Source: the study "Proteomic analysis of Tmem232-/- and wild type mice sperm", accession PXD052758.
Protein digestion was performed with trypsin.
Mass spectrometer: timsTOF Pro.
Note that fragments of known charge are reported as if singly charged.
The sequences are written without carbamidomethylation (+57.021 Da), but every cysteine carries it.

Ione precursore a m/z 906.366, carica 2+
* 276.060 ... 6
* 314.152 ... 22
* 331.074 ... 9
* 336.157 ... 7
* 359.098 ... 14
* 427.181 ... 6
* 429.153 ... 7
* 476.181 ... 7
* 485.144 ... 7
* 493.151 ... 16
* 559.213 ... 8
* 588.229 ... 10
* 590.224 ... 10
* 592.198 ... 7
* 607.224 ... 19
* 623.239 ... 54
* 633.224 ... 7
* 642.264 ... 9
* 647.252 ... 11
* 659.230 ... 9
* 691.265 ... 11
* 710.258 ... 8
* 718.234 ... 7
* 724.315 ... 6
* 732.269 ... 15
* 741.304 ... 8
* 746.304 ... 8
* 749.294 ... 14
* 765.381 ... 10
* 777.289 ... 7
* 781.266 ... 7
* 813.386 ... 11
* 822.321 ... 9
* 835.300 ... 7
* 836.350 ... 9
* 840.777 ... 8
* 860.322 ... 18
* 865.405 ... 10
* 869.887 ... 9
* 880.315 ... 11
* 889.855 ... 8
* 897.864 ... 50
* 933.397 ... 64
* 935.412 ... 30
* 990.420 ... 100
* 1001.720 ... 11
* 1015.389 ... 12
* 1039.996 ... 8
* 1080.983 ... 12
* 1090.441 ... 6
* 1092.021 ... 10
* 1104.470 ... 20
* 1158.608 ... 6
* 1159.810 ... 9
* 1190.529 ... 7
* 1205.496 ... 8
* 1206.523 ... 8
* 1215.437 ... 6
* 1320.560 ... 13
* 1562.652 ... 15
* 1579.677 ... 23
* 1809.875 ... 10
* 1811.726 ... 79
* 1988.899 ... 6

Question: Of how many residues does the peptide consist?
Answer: The peptide is 16 residues long.

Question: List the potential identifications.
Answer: MTVCDTNGPGGVCQCR
Confidence: near certain, 99%

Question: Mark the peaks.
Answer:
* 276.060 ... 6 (n/a)
* 314.152 ... 22 (b3-H2O)
* 331.074 ... 9 (n/a)
* 336.157 ... 7 (n/a)
* 359.098 ... 14 (n/a)
* 427.181 ... 6 (n/a)
* 429.153 ... 7 (n/a)
* 476.181 ... 7 (internal TVCD)
* 485.144 ... 7 (n/a)
* 493.151 ... 16 (n/a)
* 559.213 ... 8 (n/a)
* 588.229 ... 10 (n/a)
* 590.224 ... 10 (n/a)
* 592.198 ... 7 (n/a)
* 607.224 ... 19 (b5)
* 623.239 ... 54 (y4)
* 633.224 ... 7 (n/a)
* 642.264 ... 9 (n/a)
* 647.252 ... 11 (n/a)
* 659.230 ... 9 (n/a)
* 691.265 ... 11 (n/a)
* 710.258 ... 8 (n/a)
* 718.234 ... 7 (n/a)
* 724.315 ... 6 (n/a)
* 732.269 ... 15 (y13-NH3 2+)
* 741.304 ... 8 (n/a)
* 746.304 ... 8 (n/a)
* 749.294 ... 14 (n/a)
* 765.381 ... 10 (n/a)
* 777.289 ... 7 (n/a)
* 781.266 ... 7 (n/a)
* 813.386 ... 11 (n/a)
* 822.321 ... 9 (b7)
* 835.300 ... 7 (n/a)
* 836.350 ... 9 (y7)
* 840.777 ... 8 (n/a)
* 860.322 ... 18 (n/a)
* 865.405 ... 10 (n/a)
* 869.887 ... 9 (n/a)
* 880.315 ... 11 (n/a)
* 889.855 ... 8 (n/a)
* 897.864 ... 50 (prec-NH3 2+)
* 933.397 ... 64 (y8)
* 935.412 ... 30 (n/a)
* 990.420 ... 100 (y9)
* 1001.720 ... 11 (n/a)
* 1015.389 ... 12 (b10-H2O)
* 1039.996 ... 8 (n/a)
* 1080.983 ... 12 (n/a)
* 1090.441 ... 6 (b11)
* 1092.021 ... 10 (n/a)
* 1104.470 ... 20 (y10)
* 1158.608 ... 6 (n/a)
* 1159.810 ... 9 (n/a)
* 1190.529 ... 7 (n/a)
* 1205.496 ... 8 (y11)
* 1206.523 ... 8 (n/a)
* 1215.437 ... 6 (n/a)
* 1320.560 ... 13 (y12)
* 1562.652 ... 15 (n/a)
* 1579.677 ... 23 (n/a)
* 1809.875 ... 10 (n/a)
* 1811.726 ... 79 (prec)
* 1988.899 ... 6 (n/a)

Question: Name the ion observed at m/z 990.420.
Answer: At m/z 990.420 the ion is y9, which denotes the last 9 residues (GPGGVCQCR), charge 1+.

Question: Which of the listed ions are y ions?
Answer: y4, y7, y8, y9, y10, y11 and y12.

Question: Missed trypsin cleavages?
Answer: It has none.